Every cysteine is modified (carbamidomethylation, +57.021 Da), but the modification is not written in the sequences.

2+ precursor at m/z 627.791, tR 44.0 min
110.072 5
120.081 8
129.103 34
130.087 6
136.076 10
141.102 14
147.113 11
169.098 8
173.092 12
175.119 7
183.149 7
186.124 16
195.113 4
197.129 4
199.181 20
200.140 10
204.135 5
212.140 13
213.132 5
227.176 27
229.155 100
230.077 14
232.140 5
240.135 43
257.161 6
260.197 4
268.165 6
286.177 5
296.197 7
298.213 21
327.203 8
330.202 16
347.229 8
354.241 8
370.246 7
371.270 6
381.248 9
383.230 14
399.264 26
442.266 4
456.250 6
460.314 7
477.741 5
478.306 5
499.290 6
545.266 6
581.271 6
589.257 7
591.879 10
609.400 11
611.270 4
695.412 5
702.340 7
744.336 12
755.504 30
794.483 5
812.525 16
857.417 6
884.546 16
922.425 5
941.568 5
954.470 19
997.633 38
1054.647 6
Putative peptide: DNAPIYSFDGR
Estimated probability: 0.90
Mods: none; Molecular formula: C55H79N15O19; Theoretical neutral mass: 1253.5677 Da; Intensity explained: 12%; Bonds covered: 7 of 10; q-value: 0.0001; Observed mass: 1253.567 Da
Ion assignments:
110.072 5 n/a
120.081 8 imm(F)
129.103 34 n/a
130.087 6 n/a
136.076 10 imm(Y)
141.102 14 n/a
147.113 11 n/a
169.098 8 n/a
173.092 12 n/a
175.119 7 y1
183.149 7 n/a
186.124 16 n/a
195.113 4 n/a
197.129 4 n/a
199.181 20 n/a
200.140 10 n/a
204.135 5 n/a
212.140 13 n/a
213.132 5 n/a
227.176 27 n/a
229.155 100 n/a
230.077 14 b2
232.140 5 y2
240.135 43 n/a
257.161 6 n/a
260.197 4 n/a
268.165 6 n/a
286.177 5 n/a
296.197 7 n/a
298.213 21 n/a
327.203 8 n/a
330.202 16 n/a
347.229 8 n/a
354.241 8 n/a
370.246 7 n/a
371.270 6 n/a
381.248 9 n/a
383.230 14 n/a
399.264 26 n/a
442.266 4 n/a
456.250 6 n/a
460.314 7 n/a
477.741 5 y8^2+
478.306 5 n/a
499.290 6 n/a
545.266 6 n/a
581.271 6 y5
589.257 7 n/a
591.879 10 n/a
609.400 11 n/a
611.270 4 n/a
695.412 5 n/a
702.340 7 n/a
744.336 12 y6
755.504 30 n/a
794.483 5 n/a
812.525 16 n/a
857.417 6 y7
884.546 16 n/a
922.425 5 n/a
941.568 5 n/a
954.470 19 y8
997.633 38 n/a
1054.647 6 n/a
Probably mixed in: AKLELAAVPTIK, charge 2, m/z 627.40; its peaks: 147.113 y1 | 200.140 b2 | 260.197 y2 | 442.266 b4 | 812.525 y8 | 941.568 y9 | 1054.647 y10

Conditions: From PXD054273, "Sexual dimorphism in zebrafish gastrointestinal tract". Sample organism: Danio rerio. Conditions of this sample: material: gastrointestinal tract. Proteins were cut into peptides with trypsin. MS2 spectra: HCD, acquired on Q Exactive HF.